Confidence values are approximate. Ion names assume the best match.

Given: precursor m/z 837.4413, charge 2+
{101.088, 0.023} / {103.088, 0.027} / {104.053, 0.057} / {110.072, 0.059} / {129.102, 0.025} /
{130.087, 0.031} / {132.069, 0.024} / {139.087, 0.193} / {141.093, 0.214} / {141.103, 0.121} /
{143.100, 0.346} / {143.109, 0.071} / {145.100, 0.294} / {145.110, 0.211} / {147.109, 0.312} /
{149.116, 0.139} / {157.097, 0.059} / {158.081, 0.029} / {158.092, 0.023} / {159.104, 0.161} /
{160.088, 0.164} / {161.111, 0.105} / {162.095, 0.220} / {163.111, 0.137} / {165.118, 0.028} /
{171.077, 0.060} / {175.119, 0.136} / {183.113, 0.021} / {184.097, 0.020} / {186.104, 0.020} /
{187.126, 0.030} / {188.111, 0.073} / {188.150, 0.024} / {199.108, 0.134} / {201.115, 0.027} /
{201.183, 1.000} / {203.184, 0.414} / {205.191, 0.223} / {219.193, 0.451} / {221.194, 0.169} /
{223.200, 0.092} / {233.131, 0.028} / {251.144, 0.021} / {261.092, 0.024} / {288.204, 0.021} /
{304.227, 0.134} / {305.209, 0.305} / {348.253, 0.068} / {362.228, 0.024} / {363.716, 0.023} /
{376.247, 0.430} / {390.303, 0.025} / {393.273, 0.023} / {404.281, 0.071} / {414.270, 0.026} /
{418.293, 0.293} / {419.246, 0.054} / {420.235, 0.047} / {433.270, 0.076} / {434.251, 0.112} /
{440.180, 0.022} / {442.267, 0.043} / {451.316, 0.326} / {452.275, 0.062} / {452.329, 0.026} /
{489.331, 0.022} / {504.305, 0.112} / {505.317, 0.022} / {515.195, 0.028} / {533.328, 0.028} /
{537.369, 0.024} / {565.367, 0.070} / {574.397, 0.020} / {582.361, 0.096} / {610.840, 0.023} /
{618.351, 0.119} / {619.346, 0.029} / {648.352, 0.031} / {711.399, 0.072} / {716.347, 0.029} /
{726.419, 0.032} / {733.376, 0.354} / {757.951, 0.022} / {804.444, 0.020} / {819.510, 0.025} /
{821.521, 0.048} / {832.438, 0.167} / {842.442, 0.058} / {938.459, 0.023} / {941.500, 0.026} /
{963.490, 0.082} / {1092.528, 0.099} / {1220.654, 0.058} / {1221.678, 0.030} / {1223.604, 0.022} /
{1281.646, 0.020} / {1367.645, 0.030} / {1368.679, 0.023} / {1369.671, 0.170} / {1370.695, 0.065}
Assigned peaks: imm M at 104.053; tag ion at 305.209; a1 at 348.253; b1 at 376.247; y1 at 451.316; b2 at 504.305; y2 at 582.361; b3 at 618.351; y3 at 711.399; b4-NH3 at 716.347; b4 at 733.376; a5 at 804.444; b5 at 832.438; y4 at 842.442; y5 at 941.500; b6 at 963.490; b7 at 1092.528
Best candidate: [iTRAQ8plex]-AQNDVMEMK[iTRAQ8plex] (confidence 99%)
Chemical formula: C56[13C]14H120N18[15N]2O22S2
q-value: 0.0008
Protein: B-cell receptor-associated protein 29 (BCAP29, Q9UHQ4)
Location: 201-209
Taxon: Homo sapiens
Order not shown by the fragments: none

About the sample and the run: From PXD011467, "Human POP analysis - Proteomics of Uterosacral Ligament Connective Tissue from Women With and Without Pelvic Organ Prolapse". Biological source: Homo sapiens. Experimental condition: material: uterosacral ligament connective tissue. Proteolysis was carried out with trypsin. Acquired on Q Exactive.